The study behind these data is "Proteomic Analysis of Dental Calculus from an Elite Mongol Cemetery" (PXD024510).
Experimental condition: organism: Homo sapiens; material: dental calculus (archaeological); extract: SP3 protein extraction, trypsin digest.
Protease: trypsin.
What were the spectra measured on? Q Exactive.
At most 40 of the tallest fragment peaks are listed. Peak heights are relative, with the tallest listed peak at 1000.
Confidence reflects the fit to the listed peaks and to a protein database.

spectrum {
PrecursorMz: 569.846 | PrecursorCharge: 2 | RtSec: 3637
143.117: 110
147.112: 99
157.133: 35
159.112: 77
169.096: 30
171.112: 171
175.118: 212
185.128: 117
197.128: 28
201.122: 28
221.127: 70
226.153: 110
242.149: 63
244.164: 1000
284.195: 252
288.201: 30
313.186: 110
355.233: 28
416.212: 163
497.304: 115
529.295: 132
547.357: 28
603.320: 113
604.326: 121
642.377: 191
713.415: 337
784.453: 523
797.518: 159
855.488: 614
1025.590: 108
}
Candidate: LGIAAALLGDPK
Posterior probability: 0.50
Close rivals: IGIAAALLGDPK (prob. 0.50)
Measured neutral mass: 1137.677 Da
Labelled peaks for the leading candidate: [(143.117, "a2"), (147.112, "y1"), (157.133, "IA-CO internal"), (171.112, "b2"), (185.128, "IA internal"), (226.153, "y2-H2O"), (242.149, "GIA internal"), (244.164, "y2"), (284.195, "b3"), (313.186, "GIAA internal"), (355.233, "b4"), (416.212, "y4"), (497.304, "b6"), (529.295, "y5"), (642.377, "y6"), (713.415, "y7"), (784.453, "y8"), (855.488, "y9"), (1025.590, "y11")]